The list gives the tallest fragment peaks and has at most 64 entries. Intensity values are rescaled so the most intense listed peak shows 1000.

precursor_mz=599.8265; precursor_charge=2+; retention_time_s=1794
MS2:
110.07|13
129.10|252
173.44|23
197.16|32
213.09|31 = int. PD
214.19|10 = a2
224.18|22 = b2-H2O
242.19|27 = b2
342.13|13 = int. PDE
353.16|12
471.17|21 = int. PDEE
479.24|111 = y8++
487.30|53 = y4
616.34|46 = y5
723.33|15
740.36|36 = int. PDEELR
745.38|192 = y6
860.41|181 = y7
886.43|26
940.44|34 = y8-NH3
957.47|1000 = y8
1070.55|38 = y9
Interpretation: KIPDEELRQA 0.98
Mods: none
Calculated mass: 1197.6354 Da
Mass error: +2.6 ppm
Matched intensity: 83%
Bonds covered: 6 of 9
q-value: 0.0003
Measured neutral mass: 1197.638 Da

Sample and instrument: Organism: Homo sapiens. These are peptides measured without any protease digest. Measured on Orbitrap Fusion.